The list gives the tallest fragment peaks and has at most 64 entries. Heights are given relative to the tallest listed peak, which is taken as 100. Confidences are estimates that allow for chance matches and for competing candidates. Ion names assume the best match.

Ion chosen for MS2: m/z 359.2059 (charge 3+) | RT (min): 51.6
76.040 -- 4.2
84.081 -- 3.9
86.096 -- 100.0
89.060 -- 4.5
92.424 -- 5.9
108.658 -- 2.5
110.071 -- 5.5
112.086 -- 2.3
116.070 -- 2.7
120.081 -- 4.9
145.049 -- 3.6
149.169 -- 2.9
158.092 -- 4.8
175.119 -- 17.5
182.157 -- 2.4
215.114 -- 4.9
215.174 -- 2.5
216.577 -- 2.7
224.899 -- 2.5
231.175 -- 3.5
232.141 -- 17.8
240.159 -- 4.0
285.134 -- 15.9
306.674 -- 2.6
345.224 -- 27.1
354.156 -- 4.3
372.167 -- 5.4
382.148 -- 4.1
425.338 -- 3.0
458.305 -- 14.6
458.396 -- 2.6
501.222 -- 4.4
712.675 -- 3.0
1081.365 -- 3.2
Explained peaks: 86.096 = imm L/I, 110.071 = imm H, 112.086 = imm R-NH3, 120.081 = imm F, 158.092 = y1-NH3, 175.119 = y1, 215.114 = y2-NH3, 232.141 = y2, 285.134 = b2, 345.224 = y3, 354.156 = b3-H2O, 372.167 = b3, 458.305 = y4, 501.222 = b4-H2O
Hits:
  FHSFVILGR (99%)
Mods: none
Molecular formula: C52H78N14O11
Monoisotopic mass: 1074.5974 Da
Intensity explained: 78%
Bonds covered: 6 of 8
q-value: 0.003
From protein: Aspartate ammonia-lyase (aspA, P56149)
Observed mass: 1074.596 Da
Termini: one end was not made by the enzyme
Order not fixed by the main ion series: F1-H2, F4-V5

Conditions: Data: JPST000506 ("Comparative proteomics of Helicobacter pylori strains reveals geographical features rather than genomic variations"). Experimental condition: organism: Helicobacter pylori. The protease used was trypsin.